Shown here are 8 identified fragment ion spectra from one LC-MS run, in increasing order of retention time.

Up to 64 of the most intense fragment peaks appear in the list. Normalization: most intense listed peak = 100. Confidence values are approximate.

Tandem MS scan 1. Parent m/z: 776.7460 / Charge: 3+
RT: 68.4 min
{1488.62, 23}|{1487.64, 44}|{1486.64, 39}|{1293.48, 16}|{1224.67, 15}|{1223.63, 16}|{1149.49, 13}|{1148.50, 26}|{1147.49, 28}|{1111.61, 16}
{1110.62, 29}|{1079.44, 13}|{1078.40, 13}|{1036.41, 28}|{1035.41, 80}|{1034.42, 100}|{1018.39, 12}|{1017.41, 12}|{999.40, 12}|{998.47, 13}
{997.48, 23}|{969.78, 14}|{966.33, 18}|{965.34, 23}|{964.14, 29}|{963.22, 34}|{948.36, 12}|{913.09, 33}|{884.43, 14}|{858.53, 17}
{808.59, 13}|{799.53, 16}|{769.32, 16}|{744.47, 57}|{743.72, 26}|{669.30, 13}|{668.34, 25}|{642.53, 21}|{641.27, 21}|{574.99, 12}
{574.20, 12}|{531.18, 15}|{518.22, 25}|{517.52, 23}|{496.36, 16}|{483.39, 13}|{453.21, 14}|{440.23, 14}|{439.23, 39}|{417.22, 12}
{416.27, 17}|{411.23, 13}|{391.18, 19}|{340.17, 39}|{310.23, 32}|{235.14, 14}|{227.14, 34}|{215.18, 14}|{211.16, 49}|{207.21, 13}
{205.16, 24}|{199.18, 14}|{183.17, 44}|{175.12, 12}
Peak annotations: y5 = 641.27; y7 = 884.43; y8 = 997.48; y9 = 1110.62; y10 = 1223.63; y15++ = 913.09; y16++ = 969.78; b2 = 205.16; b4 = 391.18; y6 or y13++ = 769.32; y8 M+1 = 998.47; y9 M+1 = 1111.61; y10 M+1 = 1224.67
Call: FGADIC[Carbamidomethyl]QAELIIIDKPHFIK (confidence 90%)
Matched intensity: 17%; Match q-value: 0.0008; Order taken from the database: F1-G2, A3-D4, C6-L10, D14-K15, P16-K20

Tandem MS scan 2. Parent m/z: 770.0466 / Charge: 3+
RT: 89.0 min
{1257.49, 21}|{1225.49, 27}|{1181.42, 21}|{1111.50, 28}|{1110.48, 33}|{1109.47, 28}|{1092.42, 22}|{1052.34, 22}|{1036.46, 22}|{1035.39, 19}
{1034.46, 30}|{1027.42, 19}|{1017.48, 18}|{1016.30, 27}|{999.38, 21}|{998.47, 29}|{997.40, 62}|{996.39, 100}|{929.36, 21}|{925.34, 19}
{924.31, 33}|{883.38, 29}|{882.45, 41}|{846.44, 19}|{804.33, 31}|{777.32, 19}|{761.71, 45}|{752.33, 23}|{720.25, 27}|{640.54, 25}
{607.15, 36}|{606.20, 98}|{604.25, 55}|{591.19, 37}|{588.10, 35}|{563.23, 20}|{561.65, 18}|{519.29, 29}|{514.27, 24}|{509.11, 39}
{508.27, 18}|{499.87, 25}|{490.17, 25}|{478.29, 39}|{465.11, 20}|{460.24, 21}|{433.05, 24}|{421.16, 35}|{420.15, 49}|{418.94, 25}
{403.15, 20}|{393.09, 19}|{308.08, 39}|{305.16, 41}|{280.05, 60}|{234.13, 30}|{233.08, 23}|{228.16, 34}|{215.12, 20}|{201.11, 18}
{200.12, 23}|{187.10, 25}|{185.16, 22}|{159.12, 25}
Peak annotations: y2 = 234.13; y3 = 305.16; y4 = 420.15; y5 = 519.29; y6 = 606.20; y8 = 882.45; y9 = 996.39; y10 = 1109.47; b2 = 308.08; b4 = 478.29; b5 = 591.19; b6 = 720.25; b7 = 777.32; b10 = 1052.34; y7-NH3 = 752.33; b4-H2O = 460.24; b8-H2O = 846.44; b10-H2O = 1034.46; a2 = 280.05; a3 = 393.09; a5 = 563.23; b3-H2O or y4-NH3 = 403.15; y6 M+1 = 607.15; y8 M+1 = 883.38; y9 M+1 = 997.40; b10-H2O M+1 = 1035.39
Call: C[Carbamidomethyl]FIGLEGSTSFLNLYSVDASK (confidence 99%)
Matched intensity: 49%; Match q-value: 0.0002; Order taken from the database: C1-F2, I3-G4, S8-S10, L14-Y15, S20-K21

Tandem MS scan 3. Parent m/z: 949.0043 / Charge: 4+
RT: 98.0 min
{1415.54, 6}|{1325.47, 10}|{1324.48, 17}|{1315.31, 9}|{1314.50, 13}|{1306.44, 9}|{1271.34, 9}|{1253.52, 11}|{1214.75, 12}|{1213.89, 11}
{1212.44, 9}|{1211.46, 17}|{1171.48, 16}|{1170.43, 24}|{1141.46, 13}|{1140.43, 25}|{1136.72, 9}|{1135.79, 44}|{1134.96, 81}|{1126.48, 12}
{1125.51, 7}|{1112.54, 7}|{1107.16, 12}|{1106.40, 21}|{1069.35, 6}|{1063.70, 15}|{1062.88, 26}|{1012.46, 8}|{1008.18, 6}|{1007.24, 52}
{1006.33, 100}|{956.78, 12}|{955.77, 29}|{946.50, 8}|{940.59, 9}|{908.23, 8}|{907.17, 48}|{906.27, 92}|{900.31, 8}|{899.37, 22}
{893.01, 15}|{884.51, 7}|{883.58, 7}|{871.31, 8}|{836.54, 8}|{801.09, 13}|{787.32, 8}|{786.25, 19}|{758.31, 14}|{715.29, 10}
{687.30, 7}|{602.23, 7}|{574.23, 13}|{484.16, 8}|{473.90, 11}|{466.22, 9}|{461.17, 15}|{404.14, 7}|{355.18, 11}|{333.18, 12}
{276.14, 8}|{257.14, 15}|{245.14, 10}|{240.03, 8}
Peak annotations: y9 = 946.50; y9++ = 473.90; y15++ = 801.09; y17++ = 906.27; y18++ = 955.77; y19++ = 1006.33; y20++ = 1062.88; y21++ = 1106.40; y22++ = 1134.96; y23++ = 1170.43; y24++ = 1213.89; y26++ = 1314.50; b2 = 245.14; b11 = 1253.52; b5-H2O = 484.16
Call: EDVGTYELC[Carbamidomethyl]VSNSAGSITVPITIIVLDRPGPPGPIR (confidence 90%)
Matched intensity: 42%; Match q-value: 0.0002; Order taken from the database: E1-D2, V3-V10, P20-I21, T22-D27, R28-R36

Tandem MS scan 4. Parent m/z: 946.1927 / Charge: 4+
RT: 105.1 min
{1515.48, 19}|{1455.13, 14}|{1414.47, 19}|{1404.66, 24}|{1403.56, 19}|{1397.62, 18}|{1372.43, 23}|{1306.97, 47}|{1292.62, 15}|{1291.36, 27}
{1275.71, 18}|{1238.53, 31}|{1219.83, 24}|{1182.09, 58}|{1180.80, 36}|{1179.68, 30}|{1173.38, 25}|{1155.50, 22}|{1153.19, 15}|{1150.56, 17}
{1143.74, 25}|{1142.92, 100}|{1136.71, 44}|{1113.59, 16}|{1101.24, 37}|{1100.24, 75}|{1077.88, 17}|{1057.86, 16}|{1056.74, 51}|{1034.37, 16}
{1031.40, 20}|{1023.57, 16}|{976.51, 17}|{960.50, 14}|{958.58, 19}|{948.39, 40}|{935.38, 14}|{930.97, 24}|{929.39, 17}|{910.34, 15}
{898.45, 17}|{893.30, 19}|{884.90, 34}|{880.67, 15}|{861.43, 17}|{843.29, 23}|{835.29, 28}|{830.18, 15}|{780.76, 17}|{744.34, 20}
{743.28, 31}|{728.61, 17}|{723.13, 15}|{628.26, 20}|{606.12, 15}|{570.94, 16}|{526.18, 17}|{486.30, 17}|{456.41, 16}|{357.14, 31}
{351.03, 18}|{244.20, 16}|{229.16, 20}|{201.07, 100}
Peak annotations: y5 = 628.26; y6 = 743.28; y12 = 1403.56; y19++ = 1100.24; y21++ = 1238.53; y22++ = 1306.97; y26+++ = 1023.57; y29+++ = 1142.92; b2 = 229.16; b3 = 357.14; b4 = 486.30; b8 = 958.58; b24++ = 1397.62; a2 = 201.07; y27+++ or b18++ = 1056.74
Call: DLQEEVDELVHLYGLEDDHELGDEFVDENIPR (confidence 90%)
Matched intensity: 36%; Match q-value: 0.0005; Order taken from the database: D1-L2, E5-V6, D7-E8, L9-V10, L12-Y13, G14-E20, L21-E24, F25-V26, E28-R32

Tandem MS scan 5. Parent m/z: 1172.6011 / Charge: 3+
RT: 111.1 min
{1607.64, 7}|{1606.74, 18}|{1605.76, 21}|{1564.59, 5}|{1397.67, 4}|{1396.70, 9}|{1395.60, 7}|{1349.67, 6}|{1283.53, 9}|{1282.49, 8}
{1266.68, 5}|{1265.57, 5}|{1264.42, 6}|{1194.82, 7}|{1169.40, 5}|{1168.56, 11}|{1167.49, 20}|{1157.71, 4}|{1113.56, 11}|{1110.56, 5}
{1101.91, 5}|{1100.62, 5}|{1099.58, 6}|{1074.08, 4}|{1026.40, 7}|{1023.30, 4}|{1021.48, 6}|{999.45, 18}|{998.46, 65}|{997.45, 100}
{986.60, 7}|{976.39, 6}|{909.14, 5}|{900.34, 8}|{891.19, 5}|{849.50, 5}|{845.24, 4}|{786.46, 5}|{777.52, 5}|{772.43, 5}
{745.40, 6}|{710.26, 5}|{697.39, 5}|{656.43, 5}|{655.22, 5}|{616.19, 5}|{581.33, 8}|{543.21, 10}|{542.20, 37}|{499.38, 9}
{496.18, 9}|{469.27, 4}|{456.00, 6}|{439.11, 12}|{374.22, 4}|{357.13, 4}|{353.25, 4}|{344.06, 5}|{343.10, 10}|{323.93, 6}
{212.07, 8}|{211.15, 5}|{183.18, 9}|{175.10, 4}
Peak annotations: y1 = 175.10; y5 = 542.20; y6 = 655.22; y7 = 786.46; y8 = 900.34; y9 = 997.45; y9++ = 499.38; y10 = 1110.56; y11 = 1167.49; y12 = 1282.49; y13 = 1395.60; y15 = 1605.76; b9 = 1021.48; b11 = 1264.42; b8-NH3 = 891.19; y5 M+1 = 543.21; y9 M+1 = 998.46; y11 M+1 = 1168.56; y15 M+1 = 1606.74
Call: YEASTNELINEELGIAYPIIDGIPNMIPQAAR (confidence 90%)
Matched intensity: 55%; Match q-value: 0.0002; Order taken from the database: Y1-I9, N10-E11, E12-Y17, P18-I19, P28-A31

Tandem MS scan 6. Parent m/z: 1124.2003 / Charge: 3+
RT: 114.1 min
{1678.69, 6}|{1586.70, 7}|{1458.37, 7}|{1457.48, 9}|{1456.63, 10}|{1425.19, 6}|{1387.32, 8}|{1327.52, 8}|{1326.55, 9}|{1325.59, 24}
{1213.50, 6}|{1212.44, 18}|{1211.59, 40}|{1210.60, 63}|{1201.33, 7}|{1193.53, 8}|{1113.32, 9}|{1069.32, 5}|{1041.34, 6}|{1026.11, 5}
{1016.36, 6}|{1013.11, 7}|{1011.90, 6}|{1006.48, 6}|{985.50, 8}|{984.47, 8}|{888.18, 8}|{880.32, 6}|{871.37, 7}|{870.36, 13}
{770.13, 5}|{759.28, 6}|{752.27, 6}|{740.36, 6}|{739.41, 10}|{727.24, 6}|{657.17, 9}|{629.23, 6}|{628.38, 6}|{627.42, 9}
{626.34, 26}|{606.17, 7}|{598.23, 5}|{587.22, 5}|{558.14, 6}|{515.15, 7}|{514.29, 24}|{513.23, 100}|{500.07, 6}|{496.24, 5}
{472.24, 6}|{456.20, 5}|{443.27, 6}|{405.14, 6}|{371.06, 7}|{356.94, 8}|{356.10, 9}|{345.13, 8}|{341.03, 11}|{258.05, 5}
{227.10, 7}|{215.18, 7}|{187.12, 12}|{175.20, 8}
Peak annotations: y1 = 175.20; y3 = 345.13; y5 = 513.23; y6 = 626.34; y7 = 739.41; y8 = 870.36; y9 = 984.47; y11 = 1210.60; y12 = 1325.59; y13 = 1456.63; b2 = 215.18; b6 = 657.17; y5-NH3 = 496.24; y11-NH3 = 1193.53; b7-H2O = 752.27; a2 = 187.12; a6 = 629.23; y5 M+1 = 514.29; y6 M+1 = 627.42; y11 M+1 = 1211.59; y12 M+1 = 1326.55; y13 M+1 = 1457.48
Call: TLSPEELEQLDC[Carbamidomethyl]ELQEMDPENMLLPAGLR (confidence 99%)
Matched intensity: 59%; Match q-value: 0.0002; Order taken from the database: T1-L2, S3-E6, L7-E16, P19-E20, P25-A26, G27-L28

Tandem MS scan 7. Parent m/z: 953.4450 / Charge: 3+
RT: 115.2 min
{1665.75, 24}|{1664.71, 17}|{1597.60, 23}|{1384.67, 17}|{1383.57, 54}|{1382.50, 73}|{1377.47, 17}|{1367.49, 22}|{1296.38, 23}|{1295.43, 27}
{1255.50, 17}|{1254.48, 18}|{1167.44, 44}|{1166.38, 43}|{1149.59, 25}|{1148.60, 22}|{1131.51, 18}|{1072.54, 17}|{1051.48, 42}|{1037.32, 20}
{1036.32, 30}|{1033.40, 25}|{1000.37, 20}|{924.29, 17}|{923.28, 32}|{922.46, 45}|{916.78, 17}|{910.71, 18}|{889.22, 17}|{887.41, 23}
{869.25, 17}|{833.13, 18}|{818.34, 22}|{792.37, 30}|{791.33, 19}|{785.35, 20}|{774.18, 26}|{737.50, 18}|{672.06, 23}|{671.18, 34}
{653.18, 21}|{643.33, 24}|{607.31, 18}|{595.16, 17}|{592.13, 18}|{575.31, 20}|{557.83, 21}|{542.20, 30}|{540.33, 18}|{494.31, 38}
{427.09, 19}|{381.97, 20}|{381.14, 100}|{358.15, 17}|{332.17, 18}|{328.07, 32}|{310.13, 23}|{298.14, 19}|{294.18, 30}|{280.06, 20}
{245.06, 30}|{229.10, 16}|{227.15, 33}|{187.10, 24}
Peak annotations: y2 = 294.18; y3 = 381.14; y4 = 494.31; y5 = 607.31; y8 = 922.46; y9 = 1051.48; y10 = 1166.38; y11 = 1295.43; y12 = 1382.50; b5 = 592.13; b7 = 792.37; b9 = 1036.32; b10 = 1149.59; b12 = 1377.47; y9-H2O = 1033.40; b8-H2O = 889.22; b10-H2O = 1131.51; y3 M+1 = 381.97; y8 M+1 = 923.28; b9 M+1 = 1037.32; y11 M+1 = 1296.38; y12 M+1 = 1383.57
Call: MSFPETVDEILDVSEDEGEELISFK (confidence 99%)
Matched intensity: 45%; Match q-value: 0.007; Order taken from the database: M1-E5, T6-V7, D8-E9, L11-D12, G18-E20, F24-K25

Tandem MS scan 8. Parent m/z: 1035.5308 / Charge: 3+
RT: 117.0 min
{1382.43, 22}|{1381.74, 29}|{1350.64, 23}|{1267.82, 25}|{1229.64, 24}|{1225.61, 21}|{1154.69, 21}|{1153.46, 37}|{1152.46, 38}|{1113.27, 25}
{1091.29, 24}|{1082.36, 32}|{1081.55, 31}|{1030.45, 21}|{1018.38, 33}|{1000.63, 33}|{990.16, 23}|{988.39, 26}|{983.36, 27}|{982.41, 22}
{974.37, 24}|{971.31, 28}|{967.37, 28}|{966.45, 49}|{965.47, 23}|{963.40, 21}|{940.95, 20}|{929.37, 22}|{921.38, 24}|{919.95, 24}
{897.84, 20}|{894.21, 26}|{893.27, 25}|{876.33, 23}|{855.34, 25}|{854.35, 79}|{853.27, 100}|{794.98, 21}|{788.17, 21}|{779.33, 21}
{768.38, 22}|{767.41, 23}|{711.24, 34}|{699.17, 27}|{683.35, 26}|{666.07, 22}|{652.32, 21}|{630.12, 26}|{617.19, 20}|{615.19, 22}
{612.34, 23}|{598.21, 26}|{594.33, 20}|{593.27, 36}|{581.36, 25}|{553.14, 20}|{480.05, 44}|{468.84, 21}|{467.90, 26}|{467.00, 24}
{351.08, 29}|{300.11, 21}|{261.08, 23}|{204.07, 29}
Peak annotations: y2 = 204.07; y3 = 351.08; y4 = 480.05; y5 = 593.27; y7 = 853.27; y8 = 966.45; y9 = 1081.55; y10 = 1152.46; b3 = 300.11; b6 = 598.21; b7 = 711.24; b10 = 982.41; b10-NH3 = 965.47; a7 = 683.35; y8 M+1 = 967.37
Call: EGLNALITVALDGPADSSDLADLPYIEFGK (confidence 90%)
Matched intensity: 30%; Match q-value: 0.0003; Order taken from the database: E1-L3, N4-L6, T8-A10, L11-L20, P24-Y25, G29-K30

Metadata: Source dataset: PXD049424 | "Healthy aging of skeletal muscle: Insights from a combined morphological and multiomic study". This sample is of Homo sapiens origin. Experimental condition: material: skeletal muscle biopsy; clinical group: healthy (no neuromuscular disorder); extract: whole tissue protein lysate, tryptic digest. Proteolysis was carried out with trypsin. Instrument used: Orbitrap Fusion Lumos. Fragmentation used: HCD. Low-resolution MS/MS; allow 0.5 m/z on fragment masses.